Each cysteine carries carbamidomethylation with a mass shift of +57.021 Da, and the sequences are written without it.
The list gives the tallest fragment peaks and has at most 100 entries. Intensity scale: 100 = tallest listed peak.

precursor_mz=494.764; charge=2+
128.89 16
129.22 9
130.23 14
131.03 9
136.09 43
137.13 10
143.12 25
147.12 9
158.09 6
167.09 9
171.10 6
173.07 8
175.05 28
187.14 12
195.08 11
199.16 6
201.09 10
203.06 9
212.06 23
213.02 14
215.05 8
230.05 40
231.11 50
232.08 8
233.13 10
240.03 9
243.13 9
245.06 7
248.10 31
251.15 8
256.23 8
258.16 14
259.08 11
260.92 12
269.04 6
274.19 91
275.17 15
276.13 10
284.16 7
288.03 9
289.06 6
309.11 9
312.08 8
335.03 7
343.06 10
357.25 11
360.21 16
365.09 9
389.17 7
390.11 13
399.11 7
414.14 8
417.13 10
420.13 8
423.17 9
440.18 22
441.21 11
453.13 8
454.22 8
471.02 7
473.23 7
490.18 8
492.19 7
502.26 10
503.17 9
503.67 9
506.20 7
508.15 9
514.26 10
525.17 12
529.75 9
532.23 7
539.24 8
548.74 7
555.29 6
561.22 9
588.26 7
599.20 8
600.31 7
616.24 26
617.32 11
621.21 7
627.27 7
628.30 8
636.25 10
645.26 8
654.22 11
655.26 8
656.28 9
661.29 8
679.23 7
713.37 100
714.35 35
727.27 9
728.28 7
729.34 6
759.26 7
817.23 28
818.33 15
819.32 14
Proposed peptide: QFPNIDVR
Probability: 99%
Other candidates: none
Modifications: none
Explained intensity: 28%
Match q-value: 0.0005
Source protein: OpcA protein (Tery_0685, Q118F2)
Protein's organism: Trichodesmium erythraeum
Neutral mass: 987.513 Da
Order not shown by the fragments: Q1-F2
Marked peaks: y1-NH3 = 158.09 | y1 = 175.05 | a2 = 248.10 | y2-H2O = 256.23 | b2-H2O = 258.16 | y2 = 274.19 | y3 = 389.17 | y4 = 502.26 | y5-NH3 = 599.20 | y5 = 616.24 | y5 M+1 = 617.32 | y6 = 713.37 | y6 M+1 = 714.35

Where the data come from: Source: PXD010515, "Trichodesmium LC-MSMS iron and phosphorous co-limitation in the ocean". Sample source (organism): Trichodesmium erythraeum IMS101. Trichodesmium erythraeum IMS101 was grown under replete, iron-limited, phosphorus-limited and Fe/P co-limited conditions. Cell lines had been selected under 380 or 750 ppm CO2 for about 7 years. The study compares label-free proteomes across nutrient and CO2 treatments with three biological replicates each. Proteins were proteolysed with trypsin. Data acquired on Orbitrap Fusion. The fragment scans are low resolution (about ±0.5 m/z).